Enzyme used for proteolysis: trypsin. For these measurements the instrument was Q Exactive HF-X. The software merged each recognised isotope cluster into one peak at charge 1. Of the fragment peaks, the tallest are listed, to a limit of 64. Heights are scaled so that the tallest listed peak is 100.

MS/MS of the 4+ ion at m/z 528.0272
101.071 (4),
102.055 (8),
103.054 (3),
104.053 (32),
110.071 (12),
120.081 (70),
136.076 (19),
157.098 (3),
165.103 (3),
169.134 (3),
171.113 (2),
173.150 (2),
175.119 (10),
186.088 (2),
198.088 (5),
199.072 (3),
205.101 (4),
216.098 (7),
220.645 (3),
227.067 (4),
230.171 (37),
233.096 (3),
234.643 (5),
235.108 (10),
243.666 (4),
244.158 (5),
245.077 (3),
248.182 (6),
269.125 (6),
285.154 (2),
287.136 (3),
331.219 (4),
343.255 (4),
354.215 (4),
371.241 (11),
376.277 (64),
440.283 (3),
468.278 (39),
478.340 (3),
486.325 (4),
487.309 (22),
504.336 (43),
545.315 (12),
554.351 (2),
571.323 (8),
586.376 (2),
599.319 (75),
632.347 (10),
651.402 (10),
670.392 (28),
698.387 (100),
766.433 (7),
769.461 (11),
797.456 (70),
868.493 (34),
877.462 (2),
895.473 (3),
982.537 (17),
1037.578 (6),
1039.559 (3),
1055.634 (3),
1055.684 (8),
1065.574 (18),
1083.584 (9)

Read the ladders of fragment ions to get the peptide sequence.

For the precursor at m/z 528.0272 in charge state 4+, the neutral mass is 2108.080 Da.

Stepping through the y ions from the C-terminus, beginning from water plus a proton (19.018):
y1 376.277: +357.259 = K(+229.16)
y2 504.336: +128.059 = Q
y3 651.402: +147.066 = F
y4 766.433: +115.031 = D
y5 895.473: +129.040 = E
From the final y ion to the whole peptide (MH+): 1213.61 = an unassigned stretch

b-ion series, N-terminus onward, starting at 1.007 (a proton):
b1 331.219: +330.212 = T with the terminal +229.16
b2 468.278: +137.059 = H
b3 599.319: +131.041 = M
b4 698.387: +99.068 = V
b5 797.456: +99.069 = V
b6 868.493: +71.037 = A
b7 982.537: +114.044 = N
b8 1083.584: +101.047 = T

Between the cleavages of b 1083.584 and y 895.473, by the precursor mass: 131.04 = M

Record: peptide (tmt)-THMVVANTMEDFQK(tmt), matched; mass 2108.080 Da, calculated.

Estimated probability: 99%
Matched peaks:
mz,ion
101.071,immonium Q
102.055,immonium E
104.053,immonium M
110.071,immonium H
120.081,immonium F
171.113,internal VA
186.088,internal AN
198.088,internal NT-18
205.101,internal TM-28
216.098,internal NT
227.067,internal ED-18
230.171,intact tag
233.096,internal TM
234.643,b2^2
244.158,y2-17^2
245.077,internal ED
269.125,internal ANT-18
285.154,internal VAN
287.136,internal ANT
331.219,b1
376.277,y1
440.283,a2
468.278,b2
486.325,y2-18
487.309,y2-17
504.336,y2
571.323,a3
599.319,b3
651.402,y3
670.392,a4
698.387,b4
766.433,y4
769.461,a5
797.456,b5
868.493,b6
877.462,y5-18
895.473,y5
982.537,b7
1065.574,b8-18
1083.584,b8